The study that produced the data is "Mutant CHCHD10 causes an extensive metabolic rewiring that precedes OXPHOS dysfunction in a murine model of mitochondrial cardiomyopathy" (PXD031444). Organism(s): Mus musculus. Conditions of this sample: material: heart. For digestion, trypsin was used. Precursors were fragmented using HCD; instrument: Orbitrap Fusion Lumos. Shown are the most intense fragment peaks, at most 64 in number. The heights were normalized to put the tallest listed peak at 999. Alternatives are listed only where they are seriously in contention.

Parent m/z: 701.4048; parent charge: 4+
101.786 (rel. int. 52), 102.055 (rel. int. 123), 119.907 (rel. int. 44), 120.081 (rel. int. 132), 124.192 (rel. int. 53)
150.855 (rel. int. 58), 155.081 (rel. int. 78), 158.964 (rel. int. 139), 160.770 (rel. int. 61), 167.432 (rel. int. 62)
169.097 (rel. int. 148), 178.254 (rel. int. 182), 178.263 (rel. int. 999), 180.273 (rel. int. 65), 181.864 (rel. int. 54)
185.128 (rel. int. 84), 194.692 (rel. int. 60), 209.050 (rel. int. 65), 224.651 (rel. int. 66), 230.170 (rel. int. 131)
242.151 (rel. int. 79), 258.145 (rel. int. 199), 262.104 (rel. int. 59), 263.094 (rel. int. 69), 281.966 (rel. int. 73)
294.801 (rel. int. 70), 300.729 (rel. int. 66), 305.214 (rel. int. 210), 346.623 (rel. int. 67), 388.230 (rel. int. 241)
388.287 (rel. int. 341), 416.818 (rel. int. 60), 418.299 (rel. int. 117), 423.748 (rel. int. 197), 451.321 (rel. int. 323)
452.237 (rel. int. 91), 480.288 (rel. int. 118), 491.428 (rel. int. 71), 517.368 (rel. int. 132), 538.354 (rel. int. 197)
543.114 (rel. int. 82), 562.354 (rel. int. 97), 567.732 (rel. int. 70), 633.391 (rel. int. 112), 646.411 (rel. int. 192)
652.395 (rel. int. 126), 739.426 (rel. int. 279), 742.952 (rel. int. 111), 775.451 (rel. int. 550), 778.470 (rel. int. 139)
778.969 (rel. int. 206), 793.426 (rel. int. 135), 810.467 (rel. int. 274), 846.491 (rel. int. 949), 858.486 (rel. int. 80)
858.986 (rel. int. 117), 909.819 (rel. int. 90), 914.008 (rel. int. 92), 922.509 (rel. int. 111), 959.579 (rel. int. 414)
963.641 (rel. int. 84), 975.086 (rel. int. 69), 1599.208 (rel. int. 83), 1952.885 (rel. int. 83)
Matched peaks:
ion	m/z
E immonium	102.055
AI internal	185.128
IQ internal	242.151
tag ion	305.214
b(1)	418.299
y(1)	451.321
b(2)	517.368
y(2)	538.354
EK[+304.2071] internal	562.354
AEK[+304.2071] internal	633.391
b(3)	646.411
y(3)	652.395
y(4)	739.426
y(8)++	742.952
b(4)	775.451
y(9)++	778.470
y(9)++ 13C	778.969
C[+57.0215]AEK[+304.2071] internal	793.426
y(5)	810.467
b(5)	846.491
y(10)++	858.486
y(10)++ 13C	858.986
y(11)-NH3++	914.008
y(11)++	922.509
b(6)	959.579
Proposed sequence: [+304.2071]-LVEEAIQC[+57.0215]AEK[+304.2071]IASNSK[+304.2071] (secure)
Theoretical neutral mass: 2801.5779 Da
Mass error: +4.4 ppm
Matched intensity: 53%
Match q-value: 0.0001
Protein's organism: Mus musculus
Order not fixed by the main ion series: E10-I12